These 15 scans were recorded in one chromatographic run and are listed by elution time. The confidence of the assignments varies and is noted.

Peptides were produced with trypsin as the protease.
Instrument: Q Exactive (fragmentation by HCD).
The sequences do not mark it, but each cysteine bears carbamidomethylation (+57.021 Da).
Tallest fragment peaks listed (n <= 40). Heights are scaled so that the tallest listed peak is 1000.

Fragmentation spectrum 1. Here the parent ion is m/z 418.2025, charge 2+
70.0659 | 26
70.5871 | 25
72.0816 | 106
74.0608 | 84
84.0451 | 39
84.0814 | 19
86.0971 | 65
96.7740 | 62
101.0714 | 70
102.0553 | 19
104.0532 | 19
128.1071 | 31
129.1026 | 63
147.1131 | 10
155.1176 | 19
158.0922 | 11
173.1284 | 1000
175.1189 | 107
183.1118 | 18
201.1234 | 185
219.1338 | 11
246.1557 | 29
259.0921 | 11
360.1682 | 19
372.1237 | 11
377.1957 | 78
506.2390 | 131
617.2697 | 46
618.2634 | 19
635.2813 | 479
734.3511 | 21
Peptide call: TVEEMAR
Assignment confidence: 99%
Also possible: none found
Cleavages seen: 6 of 6
Labelled peaks:
y1+ 175.1189
y2+ 246.1557
y3+ 377.1957
y4+ 506.2390
y5+ 635.2813
y6+ 734.3511
b2+ 201.1234
y1-NH3+ 158.0922
y3-NH3+ 360.1682
y5-H2O+ 617.2697
b2-H2O+ 183.1118
a1+ 74.0608
a2+ 173.1284
EE internal 259.0921
imm V 72.0816
imm E-H2O 84.0451
imm E 102.0553
imm M 104.0532

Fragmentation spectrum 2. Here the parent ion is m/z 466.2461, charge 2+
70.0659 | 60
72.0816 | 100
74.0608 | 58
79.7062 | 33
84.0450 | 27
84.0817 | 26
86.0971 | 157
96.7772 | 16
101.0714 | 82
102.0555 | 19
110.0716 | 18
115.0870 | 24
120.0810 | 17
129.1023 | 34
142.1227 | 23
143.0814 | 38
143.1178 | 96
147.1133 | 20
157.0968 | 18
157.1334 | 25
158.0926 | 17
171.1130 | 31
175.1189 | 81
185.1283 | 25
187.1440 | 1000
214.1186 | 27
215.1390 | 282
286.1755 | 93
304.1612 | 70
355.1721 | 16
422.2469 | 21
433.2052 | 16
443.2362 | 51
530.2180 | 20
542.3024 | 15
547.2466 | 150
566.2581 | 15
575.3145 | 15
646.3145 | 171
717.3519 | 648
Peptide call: TLAVNEER
Assignment confidence: 99%
Also possible: none found
Cleavages seen: 6 of 7
Labelled peaks:
y1+ 175.1189
y2+ 304.1612
y3+ 433.2052
y4+ 547.2466
y5+ 646.3145
y6+ 717.3519
b2+ 215.1390
b3+ 286.1755
y1-NH3+ 158.0926
y4-NH3+ 530.2180
a1+ 74.0608
a2+ 187.1440
AV-CO internal 143.1178
LA-CO internal 157.1334
AV internal 171.1130
LA internal 185.1283
VN internal 214.1186
imm V 72.0816
imm E-H2O 84.0450
imm L/I 86.0971
imm E 102.0555

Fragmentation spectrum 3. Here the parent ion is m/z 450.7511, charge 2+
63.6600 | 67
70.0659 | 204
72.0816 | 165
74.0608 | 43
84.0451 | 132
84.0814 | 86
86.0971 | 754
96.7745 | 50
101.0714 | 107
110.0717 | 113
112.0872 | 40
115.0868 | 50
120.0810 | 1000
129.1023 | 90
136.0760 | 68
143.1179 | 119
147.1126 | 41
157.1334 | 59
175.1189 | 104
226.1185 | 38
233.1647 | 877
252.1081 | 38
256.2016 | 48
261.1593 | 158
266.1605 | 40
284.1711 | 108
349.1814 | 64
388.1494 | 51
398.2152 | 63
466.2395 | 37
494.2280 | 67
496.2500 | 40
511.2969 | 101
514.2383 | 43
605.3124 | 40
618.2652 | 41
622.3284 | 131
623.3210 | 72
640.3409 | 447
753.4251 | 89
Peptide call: FIELNHK
Assignment confidence: 99%
Also possible: none found
Cleavages seen: 6 of 6
Labelled peaks:
y1+ 147.1126
y2+ 284.1711
y3+ 398.2152
y4+ 511.2969
y5+ 640.3409
y6+ 753.4251
b2+ 261.1593
y1-H2O+ 129.1023
y2-H2O+ 266.1605
y5-H2O+ 622.3284
a2+ 233.1647
NH internal 252.1081
imm E-H2O 84.0451
imm K-NH3 84.0814
imm L/I 86.0971
imm H 110.0717
imm F 120.0810

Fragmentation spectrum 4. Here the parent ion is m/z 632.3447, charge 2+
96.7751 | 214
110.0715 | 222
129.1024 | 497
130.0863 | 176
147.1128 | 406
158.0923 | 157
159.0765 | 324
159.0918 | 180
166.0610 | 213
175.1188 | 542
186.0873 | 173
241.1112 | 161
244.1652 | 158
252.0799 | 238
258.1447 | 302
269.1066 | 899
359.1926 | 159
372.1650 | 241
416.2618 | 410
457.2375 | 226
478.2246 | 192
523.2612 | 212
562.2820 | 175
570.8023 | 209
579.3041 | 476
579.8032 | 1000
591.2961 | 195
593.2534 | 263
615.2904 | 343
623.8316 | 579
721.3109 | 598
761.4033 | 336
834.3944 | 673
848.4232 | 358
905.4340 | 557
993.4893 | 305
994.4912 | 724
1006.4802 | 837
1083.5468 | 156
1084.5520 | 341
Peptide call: RAYITQDQIR
Assignment confidence: 60%
Also possible: none found
Labelled peaks:
y1+ 175.1188
y3+ 416.2618
b7+ 848.4232
y1-NH3+ 158.0923
prec-NH3++ 623.8316

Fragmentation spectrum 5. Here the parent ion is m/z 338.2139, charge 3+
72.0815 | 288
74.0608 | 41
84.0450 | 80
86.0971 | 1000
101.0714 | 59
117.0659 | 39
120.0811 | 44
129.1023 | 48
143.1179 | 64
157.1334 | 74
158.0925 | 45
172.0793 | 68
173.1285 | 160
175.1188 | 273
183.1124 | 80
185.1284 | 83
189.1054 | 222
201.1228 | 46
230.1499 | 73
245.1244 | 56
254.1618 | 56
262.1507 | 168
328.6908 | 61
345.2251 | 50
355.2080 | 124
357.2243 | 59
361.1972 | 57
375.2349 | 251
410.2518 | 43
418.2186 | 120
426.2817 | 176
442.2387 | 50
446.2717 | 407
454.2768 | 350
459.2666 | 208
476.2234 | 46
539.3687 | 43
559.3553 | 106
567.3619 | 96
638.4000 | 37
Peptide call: RPTVLALSR
Assignment confidence: 99%
Also possible: none found
Cleavages seen: 7 of 8
Labelled peaks:
y1+ 175.1188
y2+ 262.1507
y3+ 375.2349
y4+ 446.2717
y5+ 559.3553
b2+ 254.1618
b3+ 355.2080
b4+ 454.2768
b5+ 567.3619
b6+ 638.4000
y1-NH3+ 158.0925
y2-NH3+ 245.1244
y3-H2O+ 357.2243
a4+ 426.2817
a5+ 539.3687
LA-CO internal 157.1334
TV-CO internal 173.1285
TV-H2O internal 183.1124
LA internal 185.1284
TV internal 201.1228
imm V 72.0815
imm T 74.0608
imm L/I 86.0971

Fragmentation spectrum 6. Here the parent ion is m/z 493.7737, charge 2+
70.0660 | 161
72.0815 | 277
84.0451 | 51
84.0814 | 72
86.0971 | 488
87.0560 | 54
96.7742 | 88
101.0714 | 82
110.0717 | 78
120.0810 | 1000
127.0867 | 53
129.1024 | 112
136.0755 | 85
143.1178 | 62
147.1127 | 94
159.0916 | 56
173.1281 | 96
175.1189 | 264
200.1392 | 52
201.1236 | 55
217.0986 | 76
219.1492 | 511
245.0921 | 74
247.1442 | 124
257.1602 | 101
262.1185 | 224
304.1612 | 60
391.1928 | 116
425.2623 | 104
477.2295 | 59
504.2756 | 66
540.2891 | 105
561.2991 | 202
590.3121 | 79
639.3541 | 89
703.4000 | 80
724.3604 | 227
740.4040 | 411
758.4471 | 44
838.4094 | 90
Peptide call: FVTVDLHR
Assignment confidence: 99%
Also possible: none found
Cleavages seen: 5 of 7
Labelled peaks:
y1+ 175.1189
y3+ 425.2623
y4+ 540.2891
y5+ 639.3541
y6+ 740.4040
b2+ 247.1442
a2+ 219.1492
VT-CO internal 173.1281
VT internal 201.1236
imm V 72.0815
imm L/I 86.0971
imm H 110.0717
imm F 120.0810
Probable second peptide in the scan: FNYGLSER, 2+, precursor 493.24. Ions: b2+ 262.1185, y2+ 304.1612, y3+ 391.1928, y4+ 504.2756, y5+ 561.2991, y6+ 724.3604, y7+ 838.4094

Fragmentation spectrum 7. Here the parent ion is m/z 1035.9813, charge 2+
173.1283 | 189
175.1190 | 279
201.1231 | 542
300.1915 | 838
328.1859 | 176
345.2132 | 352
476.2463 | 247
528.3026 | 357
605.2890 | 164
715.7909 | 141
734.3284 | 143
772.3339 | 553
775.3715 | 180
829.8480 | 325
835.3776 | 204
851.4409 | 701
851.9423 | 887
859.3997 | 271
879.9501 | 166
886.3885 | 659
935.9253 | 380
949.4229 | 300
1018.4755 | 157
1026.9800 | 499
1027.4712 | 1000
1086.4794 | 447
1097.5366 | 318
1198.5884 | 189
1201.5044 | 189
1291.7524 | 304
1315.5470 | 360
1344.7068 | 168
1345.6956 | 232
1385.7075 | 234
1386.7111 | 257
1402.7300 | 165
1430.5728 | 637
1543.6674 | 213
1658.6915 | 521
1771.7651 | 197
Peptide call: SLVIDIDNDHNTEETAER
Assignment confidence: 99%
Also possible: none found
Cleavages seen: 14 of 17
Labelled peaks:
y1+ 175.1190
y4+ 476.2463
y5+ 605.2890
y6+ 734.3284
y7+ 835.3776
y8+ 949.4229
y9+ 1086.4794
y10+ 1201.5044
y11+ 1315.5470
y12+ 1430.5728
y12++ 715.7909
y13+ 1543.6674
y13++ 772.3339
y14+ 1658.6915
y14++ 829.8480
y15+ 1771.7651
y15++ 886.3885
y16++ 935.9253
b2+ 201.1231
b3+ 300.1915
b5+ 528.3026
a2+ 173.1283
prec-H2O++ 1026.9800
prec-NH3++ 1027.4712
VID internal 328.1859

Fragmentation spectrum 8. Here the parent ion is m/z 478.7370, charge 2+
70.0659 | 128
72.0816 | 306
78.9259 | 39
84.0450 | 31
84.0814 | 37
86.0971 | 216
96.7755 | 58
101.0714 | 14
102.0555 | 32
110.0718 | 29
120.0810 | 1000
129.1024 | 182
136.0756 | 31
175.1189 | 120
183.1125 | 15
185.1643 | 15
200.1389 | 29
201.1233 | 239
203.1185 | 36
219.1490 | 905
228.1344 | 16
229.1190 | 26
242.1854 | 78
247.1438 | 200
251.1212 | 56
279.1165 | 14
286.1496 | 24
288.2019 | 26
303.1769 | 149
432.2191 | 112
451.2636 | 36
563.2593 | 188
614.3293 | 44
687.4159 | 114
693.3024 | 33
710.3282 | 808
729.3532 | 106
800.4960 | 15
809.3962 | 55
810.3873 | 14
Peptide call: FVFMEQR
Assignment confidence: 99%
Also possible: none found
Cleavages seen: 6 of 6
Labelled peaks:
y1+ 175.1189
y2+ 303.1769
y3+ 432.2191
y4+ 563.2593
y5+ 710.3282
y6+ 809.3962
b2+ 247.1438
y2-NH3+ 286.1496
y5-NH3+ 693.3024
a2+ 219.1490
FM-CO internal 251.1212
FM internal 279.1165
imm V 72.0816
imm E-H2O 84.0450
imm Q 101.0714
imm E 102.0555
imm F 120.0810

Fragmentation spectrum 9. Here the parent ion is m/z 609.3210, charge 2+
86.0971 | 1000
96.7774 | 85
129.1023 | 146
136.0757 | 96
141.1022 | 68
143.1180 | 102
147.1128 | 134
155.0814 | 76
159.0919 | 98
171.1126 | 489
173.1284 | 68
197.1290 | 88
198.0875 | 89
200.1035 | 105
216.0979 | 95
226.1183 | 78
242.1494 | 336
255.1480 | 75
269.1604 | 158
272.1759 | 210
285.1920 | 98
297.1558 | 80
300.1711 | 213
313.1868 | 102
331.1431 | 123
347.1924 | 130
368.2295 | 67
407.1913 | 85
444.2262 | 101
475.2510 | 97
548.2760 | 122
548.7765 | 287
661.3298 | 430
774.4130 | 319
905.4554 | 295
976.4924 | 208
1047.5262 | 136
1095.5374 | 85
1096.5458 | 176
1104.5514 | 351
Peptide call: IGAAMIWQAEK
Assignment confidence: 99%
Also possible: none found
Cleavages seen: 9 of 10
Labelled peaks:
y1+ 147.1128
y3+ 347.1924
y4+ 475.2510
y5+ 661.3298
y6+ 774.4130
y7+ 905.4554
y8+ 976.4924
y9+ 1047.5262
y10+ 1104.5514
b2+ 171.1126
b3+ 242.1494
b4+ 313.1868
b5+ 444.2262
y1-H2O+ 129.1023
a2+ 143.1180
a4+ 285.1920
QA internal 200.1035
IW-CO internal 272.1759
IW internal 300.1711
GAAM internal 331.1431
imm L/I 86.0971
imm W 159.0919

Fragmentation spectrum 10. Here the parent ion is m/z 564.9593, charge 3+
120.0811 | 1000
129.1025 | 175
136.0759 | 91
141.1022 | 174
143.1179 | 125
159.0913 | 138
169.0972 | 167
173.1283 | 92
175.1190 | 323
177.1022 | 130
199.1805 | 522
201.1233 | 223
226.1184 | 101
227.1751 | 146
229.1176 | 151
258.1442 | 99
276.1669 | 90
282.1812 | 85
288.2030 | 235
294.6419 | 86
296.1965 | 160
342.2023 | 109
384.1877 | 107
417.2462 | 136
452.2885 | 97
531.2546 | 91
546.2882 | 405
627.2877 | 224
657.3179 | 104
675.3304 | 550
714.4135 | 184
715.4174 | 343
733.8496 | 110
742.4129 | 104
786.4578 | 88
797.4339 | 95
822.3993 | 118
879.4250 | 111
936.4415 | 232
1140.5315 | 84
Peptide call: LIPAGTGFGGFEEELR
Assignment confidence: 99%
Also possible: none found
Cleavages seen: 11 of 15
Labelled peaks:
y1+ 175.1190
y2+ 288.2030
y3+ 417.2462
y4+ 546.2882
y5+ 675.3304
y6+ 822.3993
y7+ 879.4250
y8+ 936.4415
y10+ 1140.5315
y14++ 733.8496
b2+ 227.1751
b5+ 452.2885
y5-H2O+ 657.3179
a2+ 199.1805
PA-CO internal 141.1022
PA internal 169.0972
PAG internal 226.1184
IPA internal 282.1812
PAGTG internal 384.1877
PAGTGF internal 531.2546
imm F 120.0811

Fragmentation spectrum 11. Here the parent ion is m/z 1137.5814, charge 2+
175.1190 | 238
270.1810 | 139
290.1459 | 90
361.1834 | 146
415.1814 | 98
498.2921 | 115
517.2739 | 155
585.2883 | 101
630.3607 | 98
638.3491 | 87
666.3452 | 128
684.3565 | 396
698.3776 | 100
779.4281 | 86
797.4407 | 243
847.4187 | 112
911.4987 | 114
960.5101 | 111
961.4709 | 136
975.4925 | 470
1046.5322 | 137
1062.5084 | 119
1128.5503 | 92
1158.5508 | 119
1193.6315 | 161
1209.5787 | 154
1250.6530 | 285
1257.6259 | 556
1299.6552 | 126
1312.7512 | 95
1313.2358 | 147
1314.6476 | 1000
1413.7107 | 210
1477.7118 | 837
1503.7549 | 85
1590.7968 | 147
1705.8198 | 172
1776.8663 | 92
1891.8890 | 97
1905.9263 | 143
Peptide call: VGLLDADIYGPNAPTM(+15.99)LGVADR
Assignment confidence: 99%
Also possible: none found
Cleavages seen: 15 of 21
Labelled peaks:
y1+ 175.1190
y2+ 290.1459
y3+ 361.1834
y5+ 517.2739
y6+ 630.3607
y9+ 975.4925
y10+ 1046.5322
y12+ 1257.6259
y13+ 1314.6476
y14+ 1477.7118
y15+ 1590.7968
y16+ 1705.8198
y17+ 1776.8663
y18+ 1891.8890
b3+ 270.1810
b5+ 498.2921
b7+ 684.3565
b8+ 797.4407
b9+ 960.5101
b13+ 1299.6552
y9-CH4SO+ 911.4987
y12-CH4SO+ 1193.6315
y13-CH4SO+ 1250.6530
y14-CH4SO+ 1413.7107
b7-H2O+ 666.3452
b8-H2O+ 779.4281
LDAD internal 415.1814

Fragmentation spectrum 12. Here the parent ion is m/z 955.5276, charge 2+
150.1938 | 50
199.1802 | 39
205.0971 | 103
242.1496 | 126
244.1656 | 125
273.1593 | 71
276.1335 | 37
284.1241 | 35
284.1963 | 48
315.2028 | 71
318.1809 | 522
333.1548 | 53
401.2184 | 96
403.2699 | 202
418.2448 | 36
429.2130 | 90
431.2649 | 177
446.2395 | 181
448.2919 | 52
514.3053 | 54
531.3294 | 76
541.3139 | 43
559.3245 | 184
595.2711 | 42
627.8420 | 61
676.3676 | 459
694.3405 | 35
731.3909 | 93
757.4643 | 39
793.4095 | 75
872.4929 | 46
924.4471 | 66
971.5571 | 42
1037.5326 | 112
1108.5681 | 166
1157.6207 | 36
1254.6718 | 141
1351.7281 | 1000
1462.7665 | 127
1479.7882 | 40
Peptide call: FGLIQPPADVDVVMIAPK
Assignment confidence: 98%
Also possible: none found
Cleavages seen: 12 of 17
Labelled peaks:
y2+ 244.1656
y3+ 315.2028
y7+ 757.4643
y8+ 872.4929
y9+ 971.5571
y11+ 1157.6207
y12+ 1254.6718
y12++ 627.8420
y13++ 676.3676
y14+ 1479.7882
b2+ 205.0971
b3+ 318.1809
b4+ 431.2649
b5+ 559.3245
b13+ 1351.7281
y14-NH3+ 1462.7665
y14-H2O++ 731.3909
b5-H2O+ 541.3139
a4+ 403.2699
a5+ 531.3294
IQ internal 242.1496
PAD internal 284.1241
GLI internal 284.1963
PPADVD internal 595.2711

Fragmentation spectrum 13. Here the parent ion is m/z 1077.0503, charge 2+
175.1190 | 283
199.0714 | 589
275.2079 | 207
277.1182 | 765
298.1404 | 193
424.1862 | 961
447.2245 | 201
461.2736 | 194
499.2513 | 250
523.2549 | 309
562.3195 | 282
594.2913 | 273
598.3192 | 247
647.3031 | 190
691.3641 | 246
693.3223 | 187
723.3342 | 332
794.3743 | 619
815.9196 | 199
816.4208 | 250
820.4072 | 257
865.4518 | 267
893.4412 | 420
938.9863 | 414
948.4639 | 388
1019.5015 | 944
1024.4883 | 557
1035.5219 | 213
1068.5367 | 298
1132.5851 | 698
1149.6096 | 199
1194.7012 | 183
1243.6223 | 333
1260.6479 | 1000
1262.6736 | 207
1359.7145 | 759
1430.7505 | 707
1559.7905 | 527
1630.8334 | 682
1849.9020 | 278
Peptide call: FEFVAEAVQLAQEETGEKK
Assignment confidence: 90%
Also possible: none found
Cleavages seen: 15 of 18
Labelled peaks:
y2+ 275.2079
y4+ 461.2736
y5+ 562.3195
y6+ 691.3641
y7+ 820.4072
y8+ 948.4639
y9+ 1019.5015
y10+ 1132.5851
y11+ 1260.6479
y12+ 1359.7145
y13+ 1430.7505
y14+ 1559.7905
y15+ 1630.8334
y15++ 815.9196
y16++ 865.4518
y17++ 938.9863
b2+ 277.1182
b3+ 424.1862
b4+ 523.2549
b5+ 594.2913
b6+ 723.3342
b7+ 794.3743
b8+ 893.4412
y11-NH3+ 1243.6223
prec-NH3++ 1068.5367
EFVA internal 447.2245
y15++ iso1 816.4208

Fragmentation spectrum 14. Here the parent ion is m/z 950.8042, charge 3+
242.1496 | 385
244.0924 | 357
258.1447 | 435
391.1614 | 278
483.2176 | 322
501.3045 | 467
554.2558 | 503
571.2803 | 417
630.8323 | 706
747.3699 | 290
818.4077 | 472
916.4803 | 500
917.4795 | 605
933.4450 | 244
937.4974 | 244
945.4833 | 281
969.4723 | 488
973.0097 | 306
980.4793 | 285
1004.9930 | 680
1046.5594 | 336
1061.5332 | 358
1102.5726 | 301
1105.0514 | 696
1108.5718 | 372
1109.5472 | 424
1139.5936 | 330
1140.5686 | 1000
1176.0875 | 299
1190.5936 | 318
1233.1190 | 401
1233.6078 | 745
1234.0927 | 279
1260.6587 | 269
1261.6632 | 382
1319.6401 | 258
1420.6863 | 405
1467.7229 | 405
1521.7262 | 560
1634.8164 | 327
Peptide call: SGLQNAASIAGM(+15.99)VLTTECIVADMPEKK
Assignment confidence: 99%
Also possible: none found
Cleavages seen: 17 of 26
Labelled peaks:
y4+ 501.3045
y6+ 747.3699
y7+ 818.4077
y8+ 917.4795
y10+ 1190.5936
y11+ 1319.6401
y12+ 1420.6863
y13+ 1521.7262
y14+ 1634.8164
y17++ 969.4723
y18++ 1004.9930
y19++ 1061.5332
y20++ 1105.0514
y21++ 1140.5686
y22++ 1176.0875
y23++ 1233.1190
b3+ 258.1447
b6+ 571.2803
y4-H2O++ 242.1496
y21-CH4SO++ 1108.5718
b5-NH3+ 483.2176
b6-NH3+ 554.2558

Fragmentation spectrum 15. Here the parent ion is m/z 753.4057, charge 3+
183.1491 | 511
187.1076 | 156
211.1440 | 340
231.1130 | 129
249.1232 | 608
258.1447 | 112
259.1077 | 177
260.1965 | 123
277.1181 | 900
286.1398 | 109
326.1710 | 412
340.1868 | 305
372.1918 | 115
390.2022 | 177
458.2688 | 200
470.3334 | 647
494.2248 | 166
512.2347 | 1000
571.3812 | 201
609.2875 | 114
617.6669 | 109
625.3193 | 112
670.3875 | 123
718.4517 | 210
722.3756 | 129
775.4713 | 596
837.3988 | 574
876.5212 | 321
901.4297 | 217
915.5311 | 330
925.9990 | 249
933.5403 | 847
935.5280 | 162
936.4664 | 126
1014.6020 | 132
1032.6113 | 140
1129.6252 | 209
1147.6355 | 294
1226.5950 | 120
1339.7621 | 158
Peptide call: EFLPVEGEPIDVGTGFTPLLK
Assignment confidence: 99%
Also possible: none found
Cleavages seen: 12 of 20
Labelled peaks:
y2+ 260.1965
y4+ 470.3334
y5+ 571.3812
y6+ 718.4517
y7+ 775.4713
y8+ 876.5212
y9+ 933.5403
y10+ 1032.6113
y11+ 1147.6355
b2+ 277.1181
b3+ 390.2022
b8+ 901.4297
b11+ 1226.5950
y9-H2O+ 915.5311
y9-H2O++ 458.2688
y10-H2O+ 1014.6020
y11-H2O+ 1129.6252
y13-H2O+ 1339.7621
y13-H2O++ 670.3875
y18-H2O++ 925.9990
b2-H2O+ 259.1077
b3-H2O+ 372.1918
a2+ 249.1232
LP-CO internal 183.1491
LP internal 211.1440
VGT internal 258.1447
VEG internal 286.1398
PVE internal 326.1710
EPI internal 340.1868
PVEGE internal 512.2347
PVEGEP internal 609.2875